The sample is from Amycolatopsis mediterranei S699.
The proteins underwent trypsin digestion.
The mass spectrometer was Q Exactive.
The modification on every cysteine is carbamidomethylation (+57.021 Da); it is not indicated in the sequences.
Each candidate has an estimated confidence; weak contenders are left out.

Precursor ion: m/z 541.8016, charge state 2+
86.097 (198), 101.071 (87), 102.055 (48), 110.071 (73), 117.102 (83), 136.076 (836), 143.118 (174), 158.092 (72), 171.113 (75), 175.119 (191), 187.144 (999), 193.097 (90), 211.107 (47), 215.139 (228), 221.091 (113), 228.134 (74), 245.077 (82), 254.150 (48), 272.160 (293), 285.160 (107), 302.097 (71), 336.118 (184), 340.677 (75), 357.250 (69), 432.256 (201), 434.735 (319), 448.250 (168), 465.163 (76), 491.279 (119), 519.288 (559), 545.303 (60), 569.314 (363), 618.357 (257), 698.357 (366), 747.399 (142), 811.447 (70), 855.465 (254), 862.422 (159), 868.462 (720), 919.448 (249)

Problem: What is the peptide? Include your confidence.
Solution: TLGIEHGTVR
Match probability: 0.99

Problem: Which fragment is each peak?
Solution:
y(1) +R: 175.12
y(4) +GTV: 432.26
y(5) +H: 569.31
y(5)++: 285.16
y(6) +E: 698.36
y(7) +I: 811.45
y(8) +G: 868.46
y(8)++: 434.74
y(9)++ +L: 491.28
b(2) +TL: 215.14
b(3) +G: 272.16
y(1)-NH3: 158.09
y(6)-H2O++: 340.68
b(3)-H2O: 254.15
a(2): 187.14
LG-CO internal: 143.12
LG internal: 171.11
L/I immonium: 86.10
E immonium: 102.06
H immonium: 110.07
Likely co-fragmented peptide: YGDEVASSVR, 2+, precursor 541.76. Ions: b(2) 221.09, b(3) 336.12, y(4) 448.25, b(4) 465.16, y(5) 519.29, y(6) 618.36, y(7) 747.40, y(8) 862.42, y(9) 919.45